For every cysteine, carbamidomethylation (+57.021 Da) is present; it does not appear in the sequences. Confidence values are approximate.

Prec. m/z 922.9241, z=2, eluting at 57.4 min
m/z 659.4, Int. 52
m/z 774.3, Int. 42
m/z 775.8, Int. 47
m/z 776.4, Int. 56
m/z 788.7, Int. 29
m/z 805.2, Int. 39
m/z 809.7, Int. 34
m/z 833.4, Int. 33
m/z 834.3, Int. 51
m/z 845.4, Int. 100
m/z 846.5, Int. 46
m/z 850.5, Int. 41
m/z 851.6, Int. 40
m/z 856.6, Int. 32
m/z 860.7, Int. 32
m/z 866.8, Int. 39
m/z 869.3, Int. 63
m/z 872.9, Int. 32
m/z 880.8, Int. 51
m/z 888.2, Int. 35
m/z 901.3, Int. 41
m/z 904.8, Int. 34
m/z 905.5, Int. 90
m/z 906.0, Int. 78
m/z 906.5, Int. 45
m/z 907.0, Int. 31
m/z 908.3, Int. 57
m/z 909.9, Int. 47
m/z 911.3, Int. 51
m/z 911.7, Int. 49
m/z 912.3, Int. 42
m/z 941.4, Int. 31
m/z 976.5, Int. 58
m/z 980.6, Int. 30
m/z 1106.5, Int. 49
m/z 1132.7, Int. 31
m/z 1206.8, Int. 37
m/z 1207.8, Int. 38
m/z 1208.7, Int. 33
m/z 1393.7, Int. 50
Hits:
1. FFGTGETEMADEEIIR, highly likely, 90%
Mods: none
Mass error: +2.1 ppm
Bond coverage: 6 of 15
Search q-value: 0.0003
Order not fixed by the main ion series: G3-E6, T7-E8, E12-R16
Annotation:
m/z 659.4, Int. 52 = y5+
m/z 774.3, Int. 42 = y6+
m/z 775.8, Int. 47 = y14++
m/z 776.4, Int. 56 = unknown
m/z 788.7, Int. 29 = unknown
m/z 805.2, Int. 39 = unknown
m/z 809.7, Int. 34 = unknown
m/z 833.4, Int. 33 = unknown
m/z 834.3, Int. 51 = unknown
m/z 845.4, Int. 100 = y7+
m/z 846.5, Int. 46 = y7+ isotope
m/z 850.5, Int. 41 = unknown
m/z 851.6, Int. 40 = unknown
m/z 856.6, Int. 32 = unknown
m/z 860.7, Int. 32 = unknown
m/z 866.8, Int. 39 = unknown
m/z 869.3, Int. 63 = b8+
m/z 872.9, Int. 32 = unknown
m/z 880.8, Int. 51 = unknown
m/z 888.2, Int. 35 = unknown
m/z 901.3, Int. 41 = unknown
m/z 904.8, Int. 34 = unknown
m/z 905.5, Int. 90 = unknown
m/z 906.0, Int. 78 = unknown
m/z 906.5, Int. 45 = unknown
m/z 907.0, Int. 31 = unknown
m/z 908.3, Int. 57 = unknown
m/z 909.9, Int. 47 = unknown
m/z 911.3, Int. 51 = unknown
m/z 911.7, Int. 49 = unknown
m/z 912.3, Int. 42 = unknown
m/z 941.4, Int. 31 = unknown
m/z 976.5, Int. 58 = y8+
m/z 980.6, Int. 30 = unknown
m/z 1106.5, Int. 49 = unknown
m/z 1132.7, Int. 31 = unknown
m/z 1206.8, Int. 37 = y10+
m/z 1207.8, Int. 38 = unknown
m/z 1208.7, Int. 33 = unknown
m/z 1393.7, Int. 50 = unknown

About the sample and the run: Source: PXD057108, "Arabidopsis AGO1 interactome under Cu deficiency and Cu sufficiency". Organism of origin: Arabidopsis thaliana. The sample: strain: Col-0; material: seedlings; time: 12 days growth; extract: Strep-Tactin affinity purification of TST-AGO1 complexes. Enzymatic digestion was performed using trypsin. The measurements used Orbitrap Fusion as the mass spectrometer and CID for fragmentation. MS2 resolution: low (0.5 m/z tolerance).